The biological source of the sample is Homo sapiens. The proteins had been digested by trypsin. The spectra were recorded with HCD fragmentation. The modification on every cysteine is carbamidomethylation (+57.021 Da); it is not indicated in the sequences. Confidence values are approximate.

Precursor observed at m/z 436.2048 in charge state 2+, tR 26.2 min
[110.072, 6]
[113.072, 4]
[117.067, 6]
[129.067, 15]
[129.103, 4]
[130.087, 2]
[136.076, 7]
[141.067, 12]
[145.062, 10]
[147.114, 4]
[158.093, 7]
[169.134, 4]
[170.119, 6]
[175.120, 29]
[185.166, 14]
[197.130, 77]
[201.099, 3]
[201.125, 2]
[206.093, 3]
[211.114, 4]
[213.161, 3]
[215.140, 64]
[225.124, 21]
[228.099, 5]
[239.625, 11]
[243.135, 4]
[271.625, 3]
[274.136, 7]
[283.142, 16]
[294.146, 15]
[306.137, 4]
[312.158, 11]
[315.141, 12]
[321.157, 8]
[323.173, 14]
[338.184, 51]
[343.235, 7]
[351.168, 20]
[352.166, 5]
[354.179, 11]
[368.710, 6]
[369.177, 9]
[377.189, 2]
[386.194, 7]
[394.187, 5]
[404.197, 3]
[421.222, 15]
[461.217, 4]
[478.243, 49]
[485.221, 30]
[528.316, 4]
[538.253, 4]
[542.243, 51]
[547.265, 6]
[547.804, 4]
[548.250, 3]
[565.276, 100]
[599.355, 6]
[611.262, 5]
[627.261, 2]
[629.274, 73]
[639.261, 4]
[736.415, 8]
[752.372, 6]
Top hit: ELSGM(ox)YR
Certainty: almost certain
Alternatives: none
Mods: oxidation on M5; Chemical formula: C36H58N10O13S; Monoisotopic mass: 870.3906 Da; Precursor mass error: +5.2 ppm; Matched intensity: 65%; Cleavages seen: 5 of 6; From protein: Popeye domain-containing protein 1 (POPDC1, Q8NE79); Taxon: Homo sapiens; Precursor neutral mass: 870.395 Da; Order not fixed by the main ion series: E1-L2
Fragment assignments: 117.067 is internal SG-CO | 136.076 is imm. Y | 145.062 is internal SG | 158.093 is y(1)-NH3 | 175.120 is y(1) | 201.125 is internal LS | 215.140 is a(2) | 225.124 is b(2)-H2O | 239.625 is y(4)-CH4SO^2+ | 243.135 is b(2) | 271.625 is y(4)^2+ | 283.142 is y(5)-CH4SO^2+ | 306.137 is y(5)-H2O^2+ | 312.158 is b(3)-H2O | 315.141 is y(5)^2+ | 321.157 is y(2)-NH3 | 338.184 is y(2) | 369.177 is b(4)-H2O | 421.222 is y(3)-CH4SO | 478.243 is y(4)-CH4SO | 485.221 is y(3) | 542.243 is y(4) | 565.276 is y(5)-CH4SO | 611.262 is y(5)-H2O | 629.274 is y(5)